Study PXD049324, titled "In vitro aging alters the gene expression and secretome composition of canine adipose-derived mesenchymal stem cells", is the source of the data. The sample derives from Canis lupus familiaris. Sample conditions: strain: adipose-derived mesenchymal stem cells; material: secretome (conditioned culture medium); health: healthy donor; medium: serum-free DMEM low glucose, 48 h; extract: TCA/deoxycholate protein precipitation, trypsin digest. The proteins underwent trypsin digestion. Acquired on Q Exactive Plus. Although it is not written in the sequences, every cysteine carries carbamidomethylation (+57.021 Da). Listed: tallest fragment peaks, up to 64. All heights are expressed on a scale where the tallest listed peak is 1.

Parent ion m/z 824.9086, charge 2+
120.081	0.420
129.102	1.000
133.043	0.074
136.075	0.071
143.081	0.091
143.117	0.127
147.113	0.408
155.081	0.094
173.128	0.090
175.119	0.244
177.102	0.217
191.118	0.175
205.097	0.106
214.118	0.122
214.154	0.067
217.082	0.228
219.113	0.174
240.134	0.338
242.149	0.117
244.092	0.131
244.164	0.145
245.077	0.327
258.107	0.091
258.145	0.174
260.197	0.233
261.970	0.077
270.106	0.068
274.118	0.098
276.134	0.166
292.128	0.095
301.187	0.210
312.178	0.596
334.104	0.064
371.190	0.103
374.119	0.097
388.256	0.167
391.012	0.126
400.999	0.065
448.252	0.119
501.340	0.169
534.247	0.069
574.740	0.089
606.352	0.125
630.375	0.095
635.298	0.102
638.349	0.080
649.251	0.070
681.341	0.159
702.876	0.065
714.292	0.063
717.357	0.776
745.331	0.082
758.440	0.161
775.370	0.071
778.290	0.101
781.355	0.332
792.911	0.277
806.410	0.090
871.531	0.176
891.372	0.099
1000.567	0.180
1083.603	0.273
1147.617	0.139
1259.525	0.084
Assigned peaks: 147.113: y1 +K; 260.197: y2 +L; 388.256: y3 +Q; 501.340: y4 +I; 630.375: y5 +E; 758.440: y6 +Q; 871.531: y7 +I; 1000.567: y8 +E; 1147.617: y9 +M(ox); 638.349: y10²⁺ +K; 702.876: y11²⁺ +E; 245.077: b2 +DE; 374.119: b3 +E; 649.251: b5 +KM(ox); 778.290: b6 +E; 891.372: b7 +I; 574.740: b9²⁺ +QE; 129.102: y1-H2O; 1083.603: y9-CH4SO; 606.352: y10-CH4SO²⁺; 714.292: b6-CH4SO; 217.082: a2; 792.911: precursor-CH4SO²⁺; 371.190: internal-EIQ
Plausible peptides:
#1 DEEKM(ox)EIQEIQLK (confidence 0.50)
#2 DEEKM(ox)ELQEIQLK (confidence 0.50)
Observed mass: 1647.803 Da